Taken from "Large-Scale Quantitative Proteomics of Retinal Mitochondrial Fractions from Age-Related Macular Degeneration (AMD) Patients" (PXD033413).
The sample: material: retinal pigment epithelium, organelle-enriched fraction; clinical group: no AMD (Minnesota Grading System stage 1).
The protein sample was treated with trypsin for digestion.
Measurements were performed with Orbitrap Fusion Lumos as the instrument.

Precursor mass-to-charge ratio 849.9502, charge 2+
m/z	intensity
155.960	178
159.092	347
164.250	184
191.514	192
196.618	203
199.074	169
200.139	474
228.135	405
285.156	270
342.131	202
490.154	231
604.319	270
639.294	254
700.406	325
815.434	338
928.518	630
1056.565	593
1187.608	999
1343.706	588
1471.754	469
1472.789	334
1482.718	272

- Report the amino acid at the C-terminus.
  Arginine (R)

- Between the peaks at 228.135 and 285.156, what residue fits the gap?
  Gap 57.021: glycine (G), residue mass 57.021.

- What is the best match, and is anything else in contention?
  - NIGAGVMQIDIIQGNR: 99%

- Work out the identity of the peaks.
  y6	700.406
y7	815.434
y8	928.518
y9	1056.565
y10	1187.608
y12	1343.706
y14	1471.754
b2	228.135
b3	285.156
a2	200.139

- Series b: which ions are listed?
  b2 and b3.

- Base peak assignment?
  mz=1187.608; ion=y10; description=the last 10 residues (MQIDIIQGNR), charge 1+

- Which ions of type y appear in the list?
  y6, y7, y8, y9, y10, y12 and y14.